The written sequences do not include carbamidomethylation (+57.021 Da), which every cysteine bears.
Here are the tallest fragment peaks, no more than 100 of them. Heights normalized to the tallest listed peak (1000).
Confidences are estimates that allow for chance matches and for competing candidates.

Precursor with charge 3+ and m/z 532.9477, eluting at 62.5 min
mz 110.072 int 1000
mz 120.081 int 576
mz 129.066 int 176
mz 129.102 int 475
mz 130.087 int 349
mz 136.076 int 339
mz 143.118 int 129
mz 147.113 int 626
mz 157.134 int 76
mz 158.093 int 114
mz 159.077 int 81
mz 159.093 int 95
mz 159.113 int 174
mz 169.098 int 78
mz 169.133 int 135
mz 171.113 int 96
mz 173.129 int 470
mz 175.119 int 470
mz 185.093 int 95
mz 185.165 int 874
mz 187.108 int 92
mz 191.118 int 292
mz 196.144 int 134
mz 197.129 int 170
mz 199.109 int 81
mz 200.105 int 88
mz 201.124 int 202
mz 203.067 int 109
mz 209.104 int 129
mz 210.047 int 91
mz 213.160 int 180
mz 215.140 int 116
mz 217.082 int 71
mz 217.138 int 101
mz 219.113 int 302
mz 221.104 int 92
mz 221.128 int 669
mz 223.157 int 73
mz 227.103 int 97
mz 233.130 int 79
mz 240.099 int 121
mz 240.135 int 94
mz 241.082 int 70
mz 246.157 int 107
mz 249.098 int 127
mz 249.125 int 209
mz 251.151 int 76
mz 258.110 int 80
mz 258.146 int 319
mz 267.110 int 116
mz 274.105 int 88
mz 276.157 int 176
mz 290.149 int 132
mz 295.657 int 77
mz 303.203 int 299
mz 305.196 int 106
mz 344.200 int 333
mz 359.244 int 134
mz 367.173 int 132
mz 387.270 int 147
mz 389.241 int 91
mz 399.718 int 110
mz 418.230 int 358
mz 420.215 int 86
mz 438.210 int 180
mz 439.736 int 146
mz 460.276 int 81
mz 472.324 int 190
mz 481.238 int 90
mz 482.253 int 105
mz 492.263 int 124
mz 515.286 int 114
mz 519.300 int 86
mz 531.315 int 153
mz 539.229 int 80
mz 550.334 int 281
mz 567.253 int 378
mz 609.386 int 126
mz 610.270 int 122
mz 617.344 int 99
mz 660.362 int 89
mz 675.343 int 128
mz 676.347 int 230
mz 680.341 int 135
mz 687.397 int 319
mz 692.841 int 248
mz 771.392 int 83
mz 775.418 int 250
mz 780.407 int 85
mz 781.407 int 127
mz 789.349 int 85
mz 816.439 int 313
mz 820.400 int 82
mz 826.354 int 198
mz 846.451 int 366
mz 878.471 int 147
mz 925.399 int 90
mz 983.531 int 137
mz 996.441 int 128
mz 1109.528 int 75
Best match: VLSDAQHASEVALEK
Match confidence: 99%
Modified residues: none; Elemental formula: C68H113N19O25; Theoretical neutral mass: 1595.8155 Da; Intensity explained: 28%; Protein match: Peptidase_M16 domain-containing protein (ucr-2.1, G5EDD1); Position in protein: 355-369; Organism: Caenorhabditis elegans; Observed mass: 1595.821 Da
Peak identities: 110.072 (H immonium) | 129.102 (y1-18) | 130.087 (y1-17) | 147.113 (y1) | 185.165 (a2) | 213.160 (b2) | 258.146 (y2-18) | 274.105 (int SDA) | 276.157 (y2) | 389.241 (y3) | 460.276 (y4) | 492.263 (y9^2) | 692.841 (y13^2) | 775.418 (y7) | 846.451 (y8)

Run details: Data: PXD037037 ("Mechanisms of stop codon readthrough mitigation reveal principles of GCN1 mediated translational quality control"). Species listed for the study: Caenorhabditis elegans and Homo sapiens. Digestion protease: trypsin. Fragmentation was carried out by HCD, with Q Exactive HF as the instrument.